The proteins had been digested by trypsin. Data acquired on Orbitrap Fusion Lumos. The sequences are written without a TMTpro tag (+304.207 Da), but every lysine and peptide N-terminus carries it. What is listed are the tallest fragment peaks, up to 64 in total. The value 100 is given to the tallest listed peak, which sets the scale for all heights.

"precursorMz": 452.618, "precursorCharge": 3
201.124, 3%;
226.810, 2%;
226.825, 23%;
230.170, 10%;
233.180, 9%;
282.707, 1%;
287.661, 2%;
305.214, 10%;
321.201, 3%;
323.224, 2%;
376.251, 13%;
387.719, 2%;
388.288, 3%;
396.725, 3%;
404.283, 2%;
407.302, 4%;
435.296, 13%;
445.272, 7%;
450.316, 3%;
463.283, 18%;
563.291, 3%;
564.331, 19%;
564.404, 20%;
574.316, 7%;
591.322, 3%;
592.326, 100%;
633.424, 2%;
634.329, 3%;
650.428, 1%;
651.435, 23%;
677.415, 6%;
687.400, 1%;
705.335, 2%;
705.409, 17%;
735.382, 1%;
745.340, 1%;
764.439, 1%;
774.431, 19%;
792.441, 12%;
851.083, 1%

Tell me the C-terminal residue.
It is lysine (K).

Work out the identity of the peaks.
564.404 y(2), 282.707 y(2)^2, 651.435 y(3), 376.251 b(1), 463.283 b(2), 592.326 b(3), 705.409 b(4), 792.441 b(5), 633.424 y(3)-H2O, 445.272 b(2)-H2O, 574.316 b(3)-H2O, 687.400 b(4)-H2O, 774.431 b(5)-H2O, 564.331 a(3), 677.415 a(4), 201.124 int IS, 305.214 whole tag

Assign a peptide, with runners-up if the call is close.
ASEISIK
Confidence in the match: fairly high
Lower-ranked matches: n/a

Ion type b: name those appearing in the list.
b1, b2, b3, b4 and b5.